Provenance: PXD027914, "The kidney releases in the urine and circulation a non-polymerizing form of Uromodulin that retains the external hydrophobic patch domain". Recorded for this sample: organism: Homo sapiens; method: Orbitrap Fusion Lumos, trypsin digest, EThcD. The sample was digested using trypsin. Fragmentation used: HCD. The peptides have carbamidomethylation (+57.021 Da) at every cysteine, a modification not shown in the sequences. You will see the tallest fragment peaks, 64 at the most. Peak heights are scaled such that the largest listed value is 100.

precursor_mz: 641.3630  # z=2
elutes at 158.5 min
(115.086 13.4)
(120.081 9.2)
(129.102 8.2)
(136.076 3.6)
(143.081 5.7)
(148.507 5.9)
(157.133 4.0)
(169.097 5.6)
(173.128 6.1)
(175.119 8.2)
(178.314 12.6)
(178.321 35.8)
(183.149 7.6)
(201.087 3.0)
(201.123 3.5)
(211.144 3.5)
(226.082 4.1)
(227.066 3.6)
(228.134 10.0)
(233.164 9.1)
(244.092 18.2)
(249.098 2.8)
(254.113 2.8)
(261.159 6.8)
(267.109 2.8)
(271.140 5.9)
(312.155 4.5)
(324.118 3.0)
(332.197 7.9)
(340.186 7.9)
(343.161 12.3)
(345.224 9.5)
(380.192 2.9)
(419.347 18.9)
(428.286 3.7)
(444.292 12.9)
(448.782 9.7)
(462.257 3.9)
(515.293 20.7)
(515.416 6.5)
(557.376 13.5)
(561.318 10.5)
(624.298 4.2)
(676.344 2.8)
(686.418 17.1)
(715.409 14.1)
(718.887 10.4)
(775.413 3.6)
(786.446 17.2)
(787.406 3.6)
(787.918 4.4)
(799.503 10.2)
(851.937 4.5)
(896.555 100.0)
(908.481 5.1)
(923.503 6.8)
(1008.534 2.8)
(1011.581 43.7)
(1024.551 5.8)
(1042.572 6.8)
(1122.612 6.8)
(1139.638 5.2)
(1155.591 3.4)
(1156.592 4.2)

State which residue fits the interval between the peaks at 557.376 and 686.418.
The two peaks differ by 129.042; this matches glutamate (E), residue mass 129.043.

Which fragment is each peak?
175.119 y1 +R; 345.224 y3 +GL; 444.292 y4 +V; 557.376 y5 +I; 686.418 y6 +E; 799.503 y7 +L; 896.555 y8 +P; 448.782 y8++; 1011.581 y9 +D; 1139.638 y10 +Q; 143.081 b1 +(carb)-V; 271.140 b2 +Q; 1122.612 y10-NH3; 561.318 y10-H2O++; 254.113 b2-NH3; 115.086 a1; 183.149 internal PL-CO; 211.144 internal PL; 244.092 internal QD; 340.186 internal PLE

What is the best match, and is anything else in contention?
1) (carb)-VQDPLEIVGLR	high, 85%

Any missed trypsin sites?
None.